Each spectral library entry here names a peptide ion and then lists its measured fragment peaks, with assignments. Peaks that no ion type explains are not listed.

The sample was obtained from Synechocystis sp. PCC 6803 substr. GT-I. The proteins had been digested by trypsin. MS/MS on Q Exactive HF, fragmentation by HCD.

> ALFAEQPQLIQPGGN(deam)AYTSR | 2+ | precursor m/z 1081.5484
157.134; 2.7 (a2) / 185.129; 7.3 (b2) /
191.117; 2.6 (FA-28 internal) / 201.087; 3.6 (AE internal) /
219.113; 5.7 (FA internal) / 226.118; 5.5 (QP internal) /
258.109; 4.5 (EQ internal) / 329.146; 5.4 (AEQ internal) /
332.197; 22.9 (b3) / 339.203; 8.4 (PQL internal) /
348.155; 6.9 (FAE internal) / 363.199; 4.6 (y3) /
375.239; 3.1 (a4) / 403.234; 11.8 (b4) /
452.288; 5.1 (PQLI internal) / 476.215; 6.5 (FAEQ internal) /
504.282; 6.1 (a5) / 514.267; 4.8 (b5-18) /
526.263; 3.1 (y4) / 532.277; 11.4 (b5) /
580.346; 7.4 (PQLIQ internal) / 597.300; 15.1 (y5) /
642.324; 2.8 (b6-18) / 660.335; 13.4 (b6) /
751.884; 7.6 (y14^2+) / 806.909; 4.6 (y15-18^2+) /
826.370; 3.8 (y8) / 885.448; 2.8 (b8) /
923.423; 75.2 (y9) / 998.534; 6.1 (b9) /
1033.469; 6.8 (y10-18) / 1034.458; 11.6 (y10-17) /
1051.482; 33.5 (y10) / 1111.613; 4.6 (b10) /
1164.566; 20.8 (y11) / 1277.652; 11.4 (y12) /
1388.682; 2.9 (y13-17) / 1405.714; 4.9 (y13) /
1485.736; 4.7 (y14-17) / 1502.762; 100.0 (y14) /
1613.795; 4.5 (y15-17) / 1630.820; 9.0 (y15) /
1759.860; 5.3 (y16)
Confidence: 0.98

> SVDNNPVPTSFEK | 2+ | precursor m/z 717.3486
120.081; 65.2 (Imm-F) / 147.113; 6.1 (y1) /
159.113; 35.2 (a2) / 187.108; 14.5 (b2) /
344.122; 6.0 (DNN internal) / 510.256; 12.0 (y4) /
513.195; 6.5 (b5-17) / 530.224; 18.2 (b5) /
610.251; 5.1 (b6-17) / 708.356; 100.0 (y6) /
807.427; 5.9 (y7) / 904.478; 72.1 (y8) /
1018.516; 6.8 (y9)
Confidence: 0.99